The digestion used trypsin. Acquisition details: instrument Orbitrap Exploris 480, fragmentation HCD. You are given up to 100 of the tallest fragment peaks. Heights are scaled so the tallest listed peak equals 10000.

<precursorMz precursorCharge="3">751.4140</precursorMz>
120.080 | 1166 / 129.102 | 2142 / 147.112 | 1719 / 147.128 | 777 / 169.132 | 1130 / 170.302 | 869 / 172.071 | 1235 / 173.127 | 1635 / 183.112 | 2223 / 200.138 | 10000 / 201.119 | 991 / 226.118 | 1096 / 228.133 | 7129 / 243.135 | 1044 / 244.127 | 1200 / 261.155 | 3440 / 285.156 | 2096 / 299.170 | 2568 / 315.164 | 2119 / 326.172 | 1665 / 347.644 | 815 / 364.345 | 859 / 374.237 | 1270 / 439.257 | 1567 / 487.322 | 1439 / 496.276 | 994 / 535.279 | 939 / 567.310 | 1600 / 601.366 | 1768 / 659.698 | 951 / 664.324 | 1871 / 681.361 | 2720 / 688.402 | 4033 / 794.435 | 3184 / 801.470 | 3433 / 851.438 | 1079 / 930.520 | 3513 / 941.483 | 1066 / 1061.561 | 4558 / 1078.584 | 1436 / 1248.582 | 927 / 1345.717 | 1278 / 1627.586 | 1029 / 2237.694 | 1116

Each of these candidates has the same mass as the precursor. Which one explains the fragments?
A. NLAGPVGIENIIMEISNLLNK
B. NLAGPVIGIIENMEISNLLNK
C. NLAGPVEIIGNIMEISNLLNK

The answer is C, NLAGPVEIIGNIMEISNLLNK.

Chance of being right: 99%
Matched peaks: 200.138 a2, 228.133 b2, 1061.561 y9, 688.402 y6, 930.520 y8, 261.155 y2, 801.470 y7, 794.435 b8, 681.361 b7, 299.170 b3, 129.102 y1-18, 315.164 int(ISN), 285.156 int(IGN), 664.324 b7-17, 601.366 y5, 147.112 y1, 326.172 int(PVE), 487.322 y4, 1078.584 b11, 1345.717 y12, 374.237 y3, 172.071 int(GN), 244.127 y2-17, 226.118 int(AGP), 243.135 int(EI), 535.279 b6-17